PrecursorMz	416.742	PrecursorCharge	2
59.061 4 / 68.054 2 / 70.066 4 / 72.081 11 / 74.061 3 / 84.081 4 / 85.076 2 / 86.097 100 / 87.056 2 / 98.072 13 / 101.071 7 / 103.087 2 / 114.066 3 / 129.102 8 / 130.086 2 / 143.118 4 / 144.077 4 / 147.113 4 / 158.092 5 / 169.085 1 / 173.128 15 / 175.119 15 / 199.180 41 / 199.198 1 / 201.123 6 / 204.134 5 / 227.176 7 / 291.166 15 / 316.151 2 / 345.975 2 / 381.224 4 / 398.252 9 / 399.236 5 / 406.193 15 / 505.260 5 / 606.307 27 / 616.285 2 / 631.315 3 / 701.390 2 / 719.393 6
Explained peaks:
- 147.113: y1
- 204.134: y2
- 291.166: y3
- 406.193: y4
- 505.260: y5
- 606.307: y6
- 719.393: y7
- 227.176: b2
- 129.102: y1-H2O
- 130.086: y1-NH3
- 701.390: y7-H2O
- 199.180: a2
- 173.128: internal TV-CO
- 201.123: internal TV
- 316.151: internal TVD
- 72.081: imm(V)
- 74.061: imm(T)
- 84.081: imm(K-NH3)
- 86.097: imm(L/I)
Match: LLTVDSGK
Conf.: 0.99
Intensity explained: 75%; Bonds covered: 7 of 7; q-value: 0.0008; Residues the ladder does not order: none

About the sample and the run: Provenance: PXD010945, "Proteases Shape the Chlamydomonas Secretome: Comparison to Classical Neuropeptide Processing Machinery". Species sampled: Chlamydomonas reinhardtii. Experimental condition: material: soluble secretome of mating gametes; extract: SDS-PAGE gel slice, tryptic digest. Proteins were cut into peptides with trypsin. Spectra from Orbitrap Fusion.